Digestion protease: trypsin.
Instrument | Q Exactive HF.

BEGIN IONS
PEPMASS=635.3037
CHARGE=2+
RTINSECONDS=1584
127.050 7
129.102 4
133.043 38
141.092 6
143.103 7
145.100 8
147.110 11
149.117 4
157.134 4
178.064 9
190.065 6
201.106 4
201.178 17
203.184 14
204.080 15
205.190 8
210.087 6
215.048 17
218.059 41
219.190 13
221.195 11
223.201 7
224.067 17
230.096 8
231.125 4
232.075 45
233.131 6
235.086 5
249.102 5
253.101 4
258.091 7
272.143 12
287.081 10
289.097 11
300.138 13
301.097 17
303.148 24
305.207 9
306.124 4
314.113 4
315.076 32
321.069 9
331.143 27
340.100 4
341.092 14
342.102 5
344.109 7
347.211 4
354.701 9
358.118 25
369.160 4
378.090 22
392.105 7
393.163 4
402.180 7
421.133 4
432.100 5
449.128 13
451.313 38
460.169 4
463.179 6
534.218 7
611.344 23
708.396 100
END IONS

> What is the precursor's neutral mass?
Computed: 1268.593 Da. Method: (m/z − 1.00728) × 2.

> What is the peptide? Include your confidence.
#1 AC(+57.02)C(+57.02)GIPC(+57.02)K(+304.21) [99%]

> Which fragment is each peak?
m/z 708.40: y3
m/z 232.08: b2
m/z 133.04: imm. C(cam)
m/z 451.31: y1
m/z 331.14: internal C(+57.02)GI
m/z 611.34: y2
m/z 378.09: internal C(+57.02)C(+57.02)G
m/z 204.08: a2
m/z 449.13: b4
m/z 392.11: b3
m/z 421.13: a4

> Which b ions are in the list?
b2, b3 and b4.

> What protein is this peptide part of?
Collagen alpha-3(VI) chain (A0A8C2RV80), residues 2017 to 2024; it is shared, with other genes numbering 9.

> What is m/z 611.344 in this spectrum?
The annotation at m/z 611.344 is y2, which stands for the last 2 residues (CK), charge 1+.

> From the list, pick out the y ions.
y1, y2 and y3.